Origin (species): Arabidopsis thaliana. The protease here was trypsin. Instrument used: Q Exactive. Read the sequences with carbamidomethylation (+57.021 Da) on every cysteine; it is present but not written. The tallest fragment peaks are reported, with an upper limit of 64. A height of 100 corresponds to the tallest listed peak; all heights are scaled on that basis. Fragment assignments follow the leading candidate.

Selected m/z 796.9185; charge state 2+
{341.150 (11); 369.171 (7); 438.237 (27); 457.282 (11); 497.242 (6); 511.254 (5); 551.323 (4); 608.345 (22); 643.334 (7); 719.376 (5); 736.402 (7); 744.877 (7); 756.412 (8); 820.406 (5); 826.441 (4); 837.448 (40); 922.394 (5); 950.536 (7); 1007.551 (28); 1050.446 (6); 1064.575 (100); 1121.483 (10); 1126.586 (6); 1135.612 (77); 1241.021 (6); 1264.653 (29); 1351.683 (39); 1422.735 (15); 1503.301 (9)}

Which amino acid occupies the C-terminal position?
Lysine, written K.

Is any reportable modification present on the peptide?
Modifications to report: none.

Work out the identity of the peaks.
1064.575,y11
1135.612,y12
837.448,y8
1351.683,y14
1264.653,y13
1007.551,y10
438.237,y4
608.345,y6
1422.735,y15
736.402,y7
950.536,y9
511.254,b6-H2O
719.376,y7-NH3
551.323,y5

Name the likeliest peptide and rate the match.
VAASEAGGITQGIGAYK
ID confidence: 99%
Could also be: none in contention

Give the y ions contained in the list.
y4, y5, y6, y7, y8, y9, y10, y11, y12, y13, y14 and y15.